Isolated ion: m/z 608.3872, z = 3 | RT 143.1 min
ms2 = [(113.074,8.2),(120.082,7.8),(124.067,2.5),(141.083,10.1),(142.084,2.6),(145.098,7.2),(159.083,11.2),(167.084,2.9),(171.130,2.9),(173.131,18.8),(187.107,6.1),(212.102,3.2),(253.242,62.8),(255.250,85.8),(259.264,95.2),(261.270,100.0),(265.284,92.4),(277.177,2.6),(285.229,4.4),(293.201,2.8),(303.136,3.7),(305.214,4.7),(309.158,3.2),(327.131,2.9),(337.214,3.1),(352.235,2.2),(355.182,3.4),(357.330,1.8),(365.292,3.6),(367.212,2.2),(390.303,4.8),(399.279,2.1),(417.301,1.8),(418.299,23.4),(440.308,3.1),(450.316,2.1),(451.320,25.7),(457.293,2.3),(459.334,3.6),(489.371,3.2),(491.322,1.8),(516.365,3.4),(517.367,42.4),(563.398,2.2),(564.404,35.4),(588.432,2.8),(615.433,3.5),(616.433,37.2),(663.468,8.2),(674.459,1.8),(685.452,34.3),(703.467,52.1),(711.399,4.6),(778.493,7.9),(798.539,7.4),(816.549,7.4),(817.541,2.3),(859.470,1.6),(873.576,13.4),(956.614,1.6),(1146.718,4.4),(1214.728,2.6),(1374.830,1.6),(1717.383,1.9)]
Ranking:
#1 (+304.21)-LVVSLGTADVLK(+304.21) [0.99]
Molecular formula: C71[13C]14H149N15[15N]4O23
Calculated mass: 1822.1425 Da
Precursor mass error: -1.5 ppm
Bond coverage: 10 of 11
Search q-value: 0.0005
Ion assignments: 305.214 (cleaved tag), 390.303 (a1), 418.299 (b1), 451.320 (y1), 489.371 (a2), 517.367 (b2), 564.404 (y2), 588.432 (a3), 616.433 (b3), 663.468 (y3), 685.452 (b4-H2O), 703.467 (b4), 778.493 (y4), 798.539 (b5-H2O), 816.549 (b5), 873.576 (b6), 956.614 (b7-H2O)

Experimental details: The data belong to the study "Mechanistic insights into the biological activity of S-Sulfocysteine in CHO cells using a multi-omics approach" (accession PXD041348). Taxonomy: Cricetulus griseus. Experimental condition: run type: fraction series; strain: CHO-K1 GS; material: cells; extract: tryptic peptides, high pH reversed-phase fraction; fraction: fraction 4. Protease for the digest: trypsin. The mass spectrometer was timsTOF Pro.